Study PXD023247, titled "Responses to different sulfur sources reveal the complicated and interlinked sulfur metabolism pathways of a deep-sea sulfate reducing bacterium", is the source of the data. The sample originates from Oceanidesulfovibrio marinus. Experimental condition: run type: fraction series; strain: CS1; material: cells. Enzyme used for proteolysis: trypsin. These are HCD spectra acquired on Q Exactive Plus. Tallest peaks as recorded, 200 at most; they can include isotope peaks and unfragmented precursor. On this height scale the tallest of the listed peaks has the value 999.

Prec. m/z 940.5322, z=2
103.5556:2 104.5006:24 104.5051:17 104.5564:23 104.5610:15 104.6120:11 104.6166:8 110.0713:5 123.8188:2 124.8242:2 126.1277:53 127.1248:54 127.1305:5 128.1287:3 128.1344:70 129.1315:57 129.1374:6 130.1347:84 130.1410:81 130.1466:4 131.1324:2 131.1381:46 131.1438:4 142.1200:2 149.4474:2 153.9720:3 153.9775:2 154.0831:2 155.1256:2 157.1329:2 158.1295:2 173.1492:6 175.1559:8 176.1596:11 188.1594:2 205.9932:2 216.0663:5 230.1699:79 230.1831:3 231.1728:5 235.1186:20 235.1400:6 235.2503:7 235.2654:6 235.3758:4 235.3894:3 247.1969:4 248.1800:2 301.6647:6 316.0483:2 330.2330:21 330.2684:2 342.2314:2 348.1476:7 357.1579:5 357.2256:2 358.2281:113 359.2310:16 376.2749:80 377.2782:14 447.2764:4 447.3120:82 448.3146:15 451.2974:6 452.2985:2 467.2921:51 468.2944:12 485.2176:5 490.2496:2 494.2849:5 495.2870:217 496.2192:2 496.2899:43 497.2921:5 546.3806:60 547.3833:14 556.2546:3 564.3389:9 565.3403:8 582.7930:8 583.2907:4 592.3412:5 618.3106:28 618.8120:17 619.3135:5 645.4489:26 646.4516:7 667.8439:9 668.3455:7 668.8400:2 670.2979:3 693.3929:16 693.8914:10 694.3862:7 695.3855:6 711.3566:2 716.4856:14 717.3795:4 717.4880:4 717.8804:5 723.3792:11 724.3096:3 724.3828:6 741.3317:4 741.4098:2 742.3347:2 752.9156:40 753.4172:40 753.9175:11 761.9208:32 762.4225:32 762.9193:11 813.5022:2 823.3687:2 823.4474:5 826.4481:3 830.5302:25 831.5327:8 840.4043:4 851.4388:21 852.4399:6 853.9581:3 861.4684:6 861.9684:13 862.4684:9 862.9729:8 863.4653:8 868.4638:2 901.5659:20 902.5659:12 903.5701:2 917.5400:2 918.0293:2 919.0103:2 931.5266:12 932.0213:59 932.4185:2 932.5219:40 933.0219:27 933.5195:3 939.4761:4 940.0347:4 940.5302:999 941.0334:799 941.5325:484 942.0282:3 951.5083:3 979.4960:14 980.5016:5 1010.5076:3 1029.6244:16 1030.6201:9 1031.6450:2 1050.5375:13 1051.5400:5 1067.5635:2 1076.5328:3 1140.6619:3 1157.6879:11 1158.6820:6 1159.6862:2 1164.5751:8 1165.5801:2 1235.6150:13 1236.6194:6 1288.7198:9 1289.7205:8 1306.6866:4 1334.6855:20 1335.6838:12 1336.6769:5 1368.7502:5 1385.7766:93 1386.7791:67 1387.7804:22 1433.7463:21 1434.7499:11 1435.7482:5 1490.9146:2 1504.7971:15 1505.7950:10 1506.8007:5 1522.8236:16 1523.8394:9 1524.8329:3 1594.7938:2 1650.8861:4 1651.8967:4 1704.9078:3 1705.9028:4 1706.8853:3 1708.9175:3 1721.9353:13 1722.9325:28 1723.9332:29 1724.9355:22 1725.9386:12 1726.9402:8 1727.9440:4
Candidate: (+229.16)-QHPMQQANAVVAK(+229.16) - very high, 99%
Monoisotopic mass: 1879.0504 Da
Matched intensity: 89%
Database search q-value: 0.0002
From protein: HPF/RaiA family ribosome-associated protein (DQK91_18340, A0A6P1ZBH0)
Protein positions: 114-126
Species: Oceanidesulfovibrio marinus
Neutral mass: 1879.050 Da
Residues the ladder does not order: none
Ions assigned:
H immonium: 110.0713
reporter ion: 126.1277
reporter ion: 127.1248
reporter ion: 127.1305
reporter ion: 128.1287
reporter ion: 128.1344
reporter ion: 129.1315
reporter ion: 129.1374
reporter ion: 130.1347
reporter ion: 130.1410
reporter ion: 130.1466
reporter ion: 131.1324
reporter ion: 131.1381
reporter ion: 131.1438
cleaved tag: 230.1699
cleaved tag isotope: 231.1728
internal-HP: 235.1186
a1: 330.2330
internal-PMQ: 357.1579
b1: 358.2281
b1 isotope: 359.2310
y1: 376.2749
y1 isotope: 377.2782
y2: 447.3120
y2 isotope: 448.3146
a2: 467.2921
a2 isotope: 468.2944
internal-PMQQ: 485.2176
b6²⁺: 490.2496
b2: 495.2870
b2 isotope: 496.2899
b2 2nd isotope: 497.2921
y3: 546.3806
y3 isotope: 547.3833
internal-PMQQA: 556.2546
b8²⁺: 582.7930
b8²⁺ isotope: 583.2907
b3: 592.3412
b9²⁺: 618.3106
b9²⁺ isotope: 618.8120
b9²⁺ 2nd isotope: 619.3135
y4: 645.4489
y4 isotope: 646.4516
b10²⁺: 667.8439
b10²⁺ isotope: 668.3455
internal-PMQQAN: 670.2979
y11²⁺: 693.3929
y11²⁺ isotope: 693.8914
a4: 695.3855
y5: 716.4856
b11²⁺: 717.3795
y5 isotope: 717.4880
b11²⁺ isotope: 717.8804
b4: 723.3792
b4 isotope: 724.3828
y12²⁺: 761.9208
y12²⁺ isotope: 762.4225
y12²⁺ 2nd isotope: 762.9193
y6-NH3: 813.5022
a5: 823.4474
y6: 830.5302
y6 isotope: 831.5327
b5: 851.4388
b5 isotope: 852.4399
y7: 901.5659
y7 isotope: 902.5659
y7 2nd isotope: 903.5701
precursor-H2O²⁺: 931.5266
precursor-NH3²⁺: 932.0213
precursor-NH3²⁺ isotope: 932.5219
precursor-NH3²⁺ 2nd isotope: 933.0219
precursor-NH3²⁺ 3rd isotope: 933.5195
precursor²⁺: 940.5302
precursor²⁺ isotope: 941.0334
precursor²⁺ 2nd isotope: 941.5325
precursor²⁺ 3rd isotope: 942.0282
a6: 951.5083
b6: 979.4960
b6 isotope: 980.5016
y8: 1029.6244
y8 isotope: 1030.6201
b7: 1050.5375
b7 isotope: 1051.5400
y9-NH3: 1140.6619
y9: 1157.6879
y9 isotope: 1158.6820
y9 2nd isotope: 1159.6862
b8: 1164.5751
b8 isotope: 1165.5801
b9: 1235.6150
b9 isotope: 1236.6194
y10: 1288.7198
y10 isotope: 1289.7205
a10: 1306.6866
b10: 1334.6855
b10 isotope: 1335.6838
b10 2nd isotope: 1336.6769
y11-NH3: 1368.7502
y11: 1385.7766
y11 isotope: 1386.7791
y11 2nd isotope: 1387.7804
b11: 1433.7463
b11 isotope: 1434.7499
b11 2nd isotope: 1435.7482
b12: 1504.7971
b12 isotope: 1505.7950
b12 2nd isotope: 1506.8007
y12: 1522.8236
y12 isotope: 1523.8394
y12 2nd isotope: 1524.8329